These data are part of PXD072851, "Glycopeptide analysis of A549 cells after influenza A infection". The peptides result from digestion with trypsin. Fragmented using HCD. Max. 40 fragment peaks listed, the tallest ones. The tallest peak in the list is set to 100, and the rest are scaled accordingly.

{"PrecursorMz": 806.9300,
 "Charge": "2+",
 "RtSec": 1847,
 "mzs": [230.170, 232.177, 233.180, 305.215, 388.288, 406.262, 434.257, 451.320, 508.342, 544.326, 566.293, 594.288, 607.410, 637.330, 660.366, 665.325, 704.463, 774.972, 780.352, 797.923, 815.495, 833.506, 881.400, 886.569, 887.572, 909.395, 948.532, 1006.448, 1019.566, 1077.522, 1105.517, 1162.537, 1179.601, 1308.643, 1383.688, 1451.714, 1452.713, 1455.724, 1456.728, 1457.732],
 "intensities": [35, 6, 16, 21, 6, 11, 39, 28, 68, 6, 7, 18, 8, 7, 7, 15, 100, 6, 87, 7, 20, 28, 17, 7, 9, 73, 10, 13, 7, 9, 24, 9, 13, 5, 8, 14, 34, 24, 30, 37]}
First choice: (+304.21)-EC(+57.02)ADEPVGK(+304.21), probability 99%
Modified residues: a TMTpro tag on the N-terminus, carbamidomethylation on C2 and a TMTpro tag on K9
Formula: C56[13C]14H115N13[15N]4O23S
Theoretical neutral mass: 1611.8424 Da
Protein: Golgi apparatus protein 1 (GLG1, Q92896)
Location: 189-197
Precursor neutral mass: 1611.845 Da
Interpreted peaks:
intact tag 305.215
a1 406.262
b1 434.257
y1 451.320
y2 508.342
a2 566.293
b2 594.288
y3 607.410
a3 637.330
b3 665.325
y4 704.463
b4 780.352
precursor-H2O^2 797.923
y5-H2O 815.495
y5 833.506
a5 881.400
b5 909.395
y6 948.532
b6 1006.448
y7 1019.566
a7 1077.522
b7 1105.517
b8 1162.537
y8 1179.601